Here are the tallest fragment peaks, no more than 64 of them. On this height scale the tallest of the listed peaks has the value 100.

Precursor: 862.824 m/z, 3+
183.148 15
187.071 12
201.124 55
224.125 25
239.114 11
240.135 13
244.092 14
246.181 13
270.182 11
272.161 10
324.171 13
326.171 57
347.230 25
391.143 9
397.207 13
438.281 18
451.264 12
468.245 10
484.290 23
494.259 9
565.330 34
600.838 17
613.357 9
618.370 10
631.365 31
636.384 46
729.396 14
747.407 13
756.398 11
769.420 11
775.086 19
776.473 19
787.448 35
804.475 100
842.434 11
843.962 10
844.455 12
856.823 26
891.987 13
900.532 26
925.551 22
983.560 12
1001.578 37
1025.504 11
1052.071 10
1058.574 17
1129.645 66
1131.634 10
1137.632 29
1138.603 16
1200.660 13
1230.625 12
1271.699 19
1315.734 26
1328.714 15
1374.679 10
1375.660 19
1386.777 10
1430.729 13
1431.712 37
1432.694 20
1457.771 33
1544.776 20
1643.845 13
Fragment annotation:
- y2 +VK, 246.181
- y3 +T, 347.230
- y4 +H, 484.290
- y5 +F, 631.365
- y7 +GV, 787.448
- y8 +L, 900.532
- y9 +T, 1001.578
- y12 +GEK, 1315.734
- y13 +A, 1386.777
- y17(2+), 891.987
- b4, 438.281
- b6 +PT, 636.384
- b8 +PA, 804.475
- b9(2+) +P, 451.264
- b11 +LD, 1129.645
- b11(2+), 565.330
- b12 +A, 1200.660
- b12(2+), 600.838
- b13 +A, 1271.699
- b14 +G, 1328.714
- b15 +E, 1457.771
- b15(2+), 729.396
- b17(2+) +KT, 843.962
- b21(2+), 1052.071
- y5-H2O, 613.357
- y7-H2O, 769.420
- y9-H2O, 983.560
- b6-H2O, 618.370
- a8, 776.473
- precursor-H2O(3+), 856.823
- int. DA, 187.071
- int. TV, 201.124
- int. HT, 239.114
- int. LGV, 270.182
- int. TLG, 272.161
- int. PLD, 326.171
- int. APLD, 397.207
- int. PLDAA, 468.245
- int. PAPLD, 494.259
Top hit: RPLAPTPAPLDAAGEKTLGVFHTVK
Assignment confidence: firm
PTMs: none
Calculated mass: 2585.4330 Da
Bond coverage: 16 of 24
Observed mass: 2585.450 Da

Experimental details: This one is from Streptomyces peucetius subsp. caesius. Digestion of the proteins employed trypsin. How were the spectra acquired? On Q Exactive HF, using HCD.